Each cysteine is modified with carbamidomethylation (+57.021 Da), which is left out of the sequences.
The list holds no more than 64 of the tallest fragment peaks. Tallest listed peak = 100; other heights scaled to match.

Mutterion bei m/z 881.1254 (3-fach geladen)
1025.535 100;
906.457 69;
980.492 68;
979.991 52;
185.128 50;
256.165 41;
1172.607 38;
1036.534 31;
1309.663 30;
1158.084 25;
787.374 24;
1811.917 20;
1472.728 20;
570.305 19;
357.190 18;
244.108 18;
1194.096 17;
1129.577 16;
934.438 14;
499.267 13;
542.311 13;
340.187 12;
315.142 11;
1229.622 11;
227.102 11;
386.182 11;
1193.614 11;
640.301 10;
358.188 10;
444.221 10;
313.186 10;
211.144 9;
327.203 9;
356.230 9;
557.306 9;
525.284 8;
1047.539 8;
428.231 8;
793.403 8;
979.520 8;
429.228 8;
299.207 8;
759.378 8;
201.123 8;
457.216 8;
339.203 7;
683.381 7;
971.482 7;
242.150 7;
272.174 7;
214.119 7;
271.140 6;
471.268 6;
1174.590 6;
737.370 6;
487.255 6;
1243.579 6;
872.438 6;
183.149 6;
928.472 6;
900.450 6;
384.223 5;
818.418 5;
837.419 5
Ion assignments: y4 444.221 | y5 557.306 | y10 1025.535 | y11 1172.607 | y12 1309.663 | y13 1472.728 | y14++ 793.403 | y16 1811.917 | y16++ 906.457 | y17++ 979.991 | y18++ 1036.534 | y19++ 1129.577 | y20++ 1158.084 | y21++ 1193.614 | b2 185.128 | b3 256.165 | b4 327.203 | b5 384.223 | b6 570.305 | b7 683.381 | y17-NH3++ 971.482 | a4 299.207 | a5 356.230 | a6 542.311 | TV internal 201.123 | AAA internal 214.119 | PE internal 227.102 | GW internal 244.108 | AAAG internal 271.140 | AGW internal 315.142 | PEI internal 340.187 | GWI internal 357.190 | AAGW internal 386.182 | AGWI internal 428.231 | IFPE internal 487.255 | PEIYHF internal 787.374 | y17++ M+1 980.492
Top hit: LAAAGWIFPEIYHFPGNTVLGPDR
Posterior probability: 0.99
Competing matches: -
Modifications: none
Chemical formula: C126H181N31O32
Precursor error: +2.1 ppm
Share of listed intensity explained: 79%
Bonds covered: 14 of 23
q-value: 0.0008
Protein match: Light harvesting complex protein (LHCP31, D7FUR2)
Residues whose order the peaks leave open: L1-A2, P9-E10, P15-V19, G21-R24

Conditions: The analysed material came from Ectocarpus siliculosus. Conditions of this sample: strain: Ec32; material: histones from isolated nuclei; extract: acid-extracted histones, SDS-PAGE gel band, protease digest. The protease used was trypsin. Run on Q Exactive HF-X, fragmented with HCD.